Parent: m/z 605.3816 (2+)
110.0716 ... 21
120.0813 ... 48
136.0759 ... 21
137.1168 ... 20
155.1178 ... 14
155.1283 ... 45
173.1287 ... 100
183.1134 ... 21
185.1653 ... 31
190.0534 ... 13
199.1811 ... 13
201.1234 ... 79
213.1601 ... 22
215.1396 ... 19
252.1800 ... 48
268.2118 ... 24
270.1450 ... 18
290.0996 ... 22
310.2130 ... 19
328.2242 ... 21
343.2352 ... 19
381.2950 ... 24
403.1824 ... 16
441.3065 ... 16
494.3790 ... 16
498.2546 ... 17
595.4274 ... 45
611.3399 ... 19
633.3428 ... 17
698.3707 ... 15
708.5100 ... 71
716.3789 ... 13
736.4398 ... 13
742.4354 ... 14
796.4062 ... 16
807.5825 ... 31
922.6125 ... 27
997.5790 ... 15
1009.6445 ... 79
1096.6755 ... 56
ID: LSSDVLTLLIK[Label:13C(6)15N(2)]
Estimated confidence: very strong
Matched intensity: 73%
Backbone bonds with an ion: 10 of 10
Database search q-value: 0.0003
Measured neutral mass: 1208.749 Da
Peak labels: 137.12 -> y1-H2O, 155.13 -> y1, 173.13 -> a2, 183.11 -> b2-H2O, 185.17 -> internal VL-CO, 201.12 -> b2, 213.16 -> internal VL, 215.14 -> internal LT, 268.21 -> y2, 270.15 -> b3-H2O, 290.10 -> internal SSD, 310.21 -> internal LTL-H2O, 328.22 -> internal LTL, 381.30 -> y3, 403.18 -> b4, 441.31 -> internal LTLL, 494.38 -> y4, 595.43 -> y5, 698.37 -> b7-H2O, 708.51 -> y6, 716.38 -> b7, 807.58 -> y7, 922.61 -> y8, 1009.64 -> y9, 1096.68 -> y10

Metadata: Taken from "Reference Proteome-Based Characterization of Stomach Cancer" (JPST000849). Material from Homo sapiens was analysed. Sample conditions: strain: SNU-1; material: cells; health: stomach cancer; fraction: fraction 7. Digestion of the proteins employed trypsin. The peptide ions were fragmented by HCD; the mass spectrometer was Q Exactive.